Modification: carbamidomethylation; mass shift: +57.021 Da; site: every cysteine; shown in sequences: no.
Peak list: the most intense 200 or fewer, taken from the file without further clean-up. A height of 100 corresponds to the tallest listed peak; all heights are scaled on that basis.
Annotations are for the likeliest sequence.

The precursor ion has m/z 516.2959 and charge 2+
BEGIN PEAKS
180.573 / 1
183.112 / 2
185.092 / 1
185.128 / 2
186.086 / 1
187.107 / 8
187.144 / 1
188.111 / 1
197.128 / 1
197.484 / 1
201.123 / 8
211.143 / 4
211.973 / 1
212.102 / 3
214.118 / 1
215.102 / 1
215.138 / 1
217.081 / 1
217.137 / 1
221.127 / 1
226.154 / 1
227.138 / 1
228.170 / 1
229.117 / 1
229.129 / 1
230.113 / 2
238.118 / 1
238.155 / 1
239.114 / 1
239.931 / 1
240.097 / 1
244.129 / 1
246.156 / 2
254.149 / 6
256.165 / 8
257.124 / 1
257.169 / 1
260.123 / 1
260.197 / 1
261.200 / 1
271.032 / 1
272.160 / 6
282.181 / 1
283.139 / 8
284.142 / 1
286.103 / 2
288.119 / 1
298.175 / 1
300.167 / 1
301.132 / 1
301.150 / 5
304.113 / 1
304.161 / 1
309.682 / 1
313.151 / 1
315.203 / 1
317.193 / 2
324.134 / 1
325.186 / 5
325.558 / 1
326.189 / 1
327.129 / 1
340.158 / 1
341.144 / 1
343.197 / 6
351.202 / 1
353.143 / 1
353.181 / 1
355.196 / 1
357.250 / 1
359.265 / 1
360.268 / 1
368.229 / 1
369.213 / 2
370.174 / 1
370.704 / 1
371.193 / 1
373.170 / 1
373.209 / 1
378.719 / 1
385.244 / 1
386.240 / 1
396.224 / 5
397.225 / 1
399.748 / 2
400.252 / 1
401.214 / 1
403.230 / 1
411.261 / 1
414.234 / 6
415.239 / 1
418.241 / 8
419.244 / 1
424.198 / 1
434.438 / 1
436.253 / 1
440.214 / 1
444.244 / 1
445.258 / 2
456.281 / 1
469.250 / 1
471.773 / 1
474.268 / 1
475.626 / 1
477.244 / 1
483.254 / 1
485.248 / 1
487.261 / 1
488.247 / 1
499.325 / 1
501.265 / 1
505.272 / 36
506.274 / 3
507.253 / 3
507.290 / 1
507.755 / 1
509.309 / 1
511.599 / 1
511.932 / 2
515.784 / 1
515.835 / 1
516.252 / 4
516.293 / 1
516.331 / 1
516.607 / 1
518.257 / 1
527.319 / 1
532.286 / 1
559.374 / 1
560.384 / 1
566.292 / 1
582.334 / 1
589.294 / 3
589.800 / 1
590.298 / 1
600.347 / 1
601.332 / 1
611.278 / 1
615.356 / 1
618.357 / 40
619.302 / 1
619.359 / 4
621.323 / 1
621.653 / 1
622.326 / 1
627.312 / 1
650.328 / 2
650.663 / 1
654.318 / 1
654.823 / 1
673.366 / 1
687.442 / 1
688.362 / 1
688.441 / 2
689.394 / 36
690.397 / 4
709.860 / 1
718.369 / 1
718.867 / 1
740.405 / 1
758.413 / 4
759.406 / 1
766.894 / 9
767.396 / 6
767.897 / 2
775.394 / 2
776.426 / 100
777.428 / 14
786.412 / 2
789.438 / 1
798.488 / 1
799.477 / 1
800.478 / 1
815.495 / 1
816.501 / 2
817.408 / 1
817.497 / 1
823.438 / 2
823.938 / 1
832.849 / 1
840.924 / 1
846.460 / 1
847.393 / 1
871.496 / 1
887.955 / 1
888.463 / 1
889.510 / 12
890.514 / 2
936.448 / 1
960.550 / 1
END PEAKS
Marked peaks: 183.112 is int(IS-H2O); 185.128 is int(AI); 201.123 is int(IS); 228.170 is a3+; 229.129 is y2-NH3+; 238.155 is b3-H2O+; 244.129 is int(TAA); 246.156 is y2+; 254.149 is int(AIS-H2O); 256.165 is b3+; 257.169 is b3+ isotope; 260.123 is int(STA); 272.160 is int(AIS); 300.167 is y3-NH3+; 309.682 is y6++; 315.203 is a4+; 317.193 is y3+; 325.186 is b4-H2O+; 326.189 is b4-H2O+ isotope; 343.197 is b4+; 373.209 is int(ALST); 385.244 is int(ISAL); 386.240 is a5+; 396.224 is b5-H2O+; 397.225 is b5-H2O+ isotope; 401.214 is y4-NH3+; 414.234 is b5+; 415.239 is b5+ isotope; 418.241 is y4+; 419.244 is y4+ isotope; 436.253 is y9-H2O++; 445.258 is y9++; 471.773 is y10-H2O++; 487.261 is y5-H2O+; 488.247 is y5-NH3+; 499.325 is a6+; 505.272 is y5+; 506.274 is y5+ isotope; 507.290 is p-H2O++; 509.309 is b6-H2O+; 516.293 is p++; 527.319 is b6+; 600.347 is y6-H2O+; 601.332 is y6-NH3+; 618.357 is y6+; 619.359 is y6+ isotope; 689.394 is y7+; 690.397 is y7+ isotope; 758.413 is y8-H2O+; 759.406 is y8-NH3+; 776.426 is y8+; 777.428 is y8+ isotope; 871.496 is y9-H2O+; 889.510 is y9+; 890.514 is y9+ isotope; 960.550 is y10+
Top hit: AAISALSTAAR [0.99]
Mods: none
Calculated mass: 1030.5771 Da
Precursor error: +0.1 ppm
Explained intensity: 70%
Backbone bonds with an ion: 9 of 10
Protein's organism: Chaetomium thermophilum
Precursor neutral mass: 1030.577 Da
Order taken from the database: A10-R11

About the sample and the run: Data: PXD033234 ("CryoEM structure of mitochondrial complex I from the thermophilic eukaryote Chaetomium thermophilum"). In terms of species, the sample is from Thermochaetoides thermophila. The sample: material: purified mitochondrial complex I. The proteins had been digested by trypsin. Measured on Orbitrap Fusion Lumos (HCD).